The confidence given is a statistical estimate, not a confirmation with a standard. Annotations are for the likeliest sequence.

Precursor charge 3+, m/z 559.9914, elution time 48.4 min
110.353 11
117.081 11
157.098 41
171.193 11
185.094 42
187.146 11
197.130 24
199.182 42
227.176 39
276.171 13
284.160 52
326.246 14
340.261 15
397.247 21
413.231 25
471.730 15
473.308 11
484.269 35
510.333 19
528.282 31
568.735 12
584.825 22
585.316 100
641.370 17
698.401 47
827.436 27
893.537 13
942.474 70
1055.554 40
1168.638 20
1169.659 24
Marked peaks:
157.10	a(2)
185.09	b(2)
197.13	internal PV
199.18	internal IL-CO
227.18	internal IL
276.17	y(2)
284.16	b(3)
326.25	internal VIL
340.26	internal ILL
397.25	b(4)
413.23	y(3)
484.27	y(4)
510.33	b(5)
528.28	y(9)++
584.83	y(10)++
585.32	y(5)
641.37	y(11)++
698.40	y(6)
827.44	y(7)
942.47	y(8)
1055.55	y(9)
1168.64	y(10)
Proposed peptide: SPVILLLDEITAHTR
Assignment confidence: almost certain
Other possibilities: -
Chemical formula: C75H128N20O23
Backbone bonds with an ion: 12 of 14
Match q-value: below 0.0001
Protein match: 2-oxoacid:acceptor oxidoreductase subunit alpha (C3Y92_08655, A0A4P6HJK0)
Measured neutral mass: 1676.952 Da
Residues whose order the peaks leave open: S1-P2, T14-R15

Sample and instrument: Recorded for this sample: material: cells; genotype: wild type; treatment: electron donor: methanol; dose: 20 mM; medium: sulfate basal medium with cobalt and vitamin B12; time: mid-exponential phase. Protein cleavage by trypsin. Instrument used: Orbitrap Exploris 480. Fragmentation used: HCD.